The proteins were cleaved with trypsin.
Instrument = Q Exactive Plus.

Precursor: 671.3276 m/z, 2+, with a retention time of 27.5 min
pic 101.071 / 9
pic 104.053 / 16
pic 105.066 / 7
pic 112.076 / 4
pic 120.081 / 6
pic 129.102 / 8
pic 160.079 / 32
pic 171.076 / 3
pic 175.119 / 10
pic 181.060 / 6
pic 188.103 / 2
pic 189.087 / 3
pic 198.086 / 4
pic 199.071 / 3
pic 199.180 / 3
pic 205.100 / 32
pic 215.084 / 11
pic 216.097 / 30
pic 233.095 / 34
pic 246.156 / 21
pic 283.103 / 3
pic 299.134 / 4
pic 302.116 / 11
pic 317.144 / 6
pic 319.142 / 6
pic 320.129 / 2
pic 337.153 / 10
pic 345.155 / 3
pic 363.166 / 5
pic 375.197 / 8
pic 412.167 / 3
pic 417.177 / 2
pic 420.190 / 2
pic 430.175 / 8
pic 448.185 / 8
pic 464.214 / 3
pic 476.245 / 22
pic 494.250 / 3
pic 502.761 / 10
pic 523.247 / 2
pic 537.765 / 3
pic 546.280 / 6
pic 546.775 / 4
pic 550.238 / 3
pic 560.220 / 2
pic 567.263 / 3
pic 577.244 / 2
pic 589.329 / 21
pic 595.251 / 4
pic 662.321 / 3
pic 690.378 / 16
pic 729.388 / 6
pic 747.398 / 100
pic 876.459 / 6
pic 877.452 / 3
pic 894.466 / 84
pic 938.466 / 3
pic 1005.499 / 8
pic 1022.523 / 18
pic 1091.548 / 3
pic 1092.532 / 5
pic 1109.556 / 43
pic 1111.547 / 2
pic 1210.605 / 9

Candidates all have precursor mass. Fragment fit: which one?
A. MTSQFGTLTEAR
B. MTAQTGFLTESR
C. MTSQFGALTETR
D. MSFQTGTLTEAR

A, peptide MTSQFGTLTEAR. Series b and y, matched ions: 15 for A, 4 for B, 11 for C and 9 for D.

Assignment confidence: 0.99
Assignments: 101.071 [Imm-Q]; 104.053 [Imm-M]; 120.081 [Imm-F]; 171.076 [TS-H2O internal]; 175.119 [y1]; 188.103 [SQ-CO internal]; 189.087 [TS internal]; 198.086 [SQ-H2O internal]; 205.100 [a2]; 215.084 [b2-H2O]; 216.097 [SQ internal]; 233.095 [b2]; 246.156 [y2]; 299.134 [TSQ-H2O internal]; 302.116 [b3-H2O]; 317.144 [TSQ internal]; 320.129 [b3]; 345.155 [SQF-H2O internal]; 363.166 [SQF internal]; 375.197 [y3]; 420.190 [a4]; 430.175 [b4-H2O]; 448.185 [b4]; 464.214 [TSQF internal]; 476.245 [y4]; 502.761 [y9-H2O++]; 546.280 [y10-H2O++]; 577.244 [b5-H2O]; 589.329 [y5]; 595.251 [b5]; 662.321 [p-H2O++]; 690.378 [y6]; 729.388 [y7-H2O]; 747.398 [y7]; 876.459 [y8-H2O]; 894.466 [y8]; 1005.499 [y9-NH3]; 1022.523 [y9]; 1091.548 [y10-H2O]; 1092.532 [y10-NH3]; 1109.556 [y10]; 1210.605 [y11]